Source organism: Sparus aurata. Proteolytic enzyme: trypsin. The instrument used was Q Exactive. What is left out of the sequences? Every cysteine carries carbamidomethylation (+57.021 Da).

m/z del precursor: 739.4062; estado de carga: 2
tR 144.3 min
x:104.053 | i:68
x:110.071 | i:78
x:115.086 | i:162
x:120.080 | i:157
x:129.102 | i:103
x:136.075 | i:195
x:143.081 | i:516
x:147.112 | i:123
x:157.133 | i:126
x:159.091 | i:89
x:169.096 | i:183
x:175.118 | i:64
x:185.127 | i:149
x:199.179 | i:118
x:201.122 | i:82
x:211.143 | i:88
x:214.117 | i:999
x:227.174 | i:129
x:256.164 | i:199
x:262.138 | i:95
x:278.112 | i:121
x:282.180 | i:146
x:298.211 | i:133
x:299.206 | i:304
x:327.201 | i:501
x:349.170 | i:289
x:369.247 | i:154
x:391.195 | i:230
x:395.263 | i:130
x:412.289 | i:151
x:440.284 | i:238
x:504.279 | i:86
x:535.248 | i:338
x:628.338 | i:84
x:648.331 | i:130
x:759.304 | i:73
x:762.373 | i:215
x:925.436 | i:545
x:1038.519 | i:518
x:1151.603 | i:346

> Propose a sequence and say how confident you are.
AAALLLYNLWSDK (prob. 0.99)

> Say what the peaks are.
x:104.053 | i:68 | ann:none
x:110.071 | i:78 | ann:none
x:115.086 | i:162 | ann:a2
x:120.080 | i:157 | ann:none
x:129.102 | i:103 | ann:y1-18
x:136.075 | i:195 | ann:immonium Y
x:143.081 | i:516 | ann:b2
x:147.112 | i:123 | ann:y1
x:157.133 | i:126 | ann:int. AL-28
x:159.091 | i:89 | ann:immonium W
x:169.096 | i:183 | ann:none
x:175.118 | i:64 | ann:none
x:185.127 | i:149 | ann:int. AL
x:199.179 | i:118 | ann:int. LL-28
x:201.122 | i:82 | ann:none
x:211.143 | i:88 | ann:none
x:214.117 | i:999 | ann:b3
x:227.174 | i:129 | ann:int. LL
x:256.164 | i:199 | ann:int. AAL
x:262.138 | i:95 | ann:y2
x:278.112 | i:121 | ann:int. YN
x:282.180 | i:146 | ann:none
x:298.211 | i:133 | ann:int. ALL
x:299.206 | i:304 | ann:a4
x:327.201 | i:501 | ann:b4
x:349.170 | i:289 | ann:y3
x:369.247 | i:154 | ann:int. AALL
x:391.195 | i:230 | ann:int. LYN
x:395.263 | i:130 | ann:none
x:412.289 | i:151 | ann:a5
x:440.284 | i:238 | ann:b5
x:504.279 | i:86 | ann:int. LLYN
x:535.248 | i:338 | ann:y4
x:628.338 | i:84 | ann:none
x:648.331 | i:130 | ann:y5
x:759.304 | i:73 | ann:none
x:762.373 | i:215 | ann:y6
x:925.436 | i:545 | ann:y7
x:1038.519 | i:518 | ann:y8
x:1151.603 | i:346 | ann:y9

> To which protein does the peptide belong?
Plakophilin 1b (PKP1, A0A671YUV4), residues 710 to 722.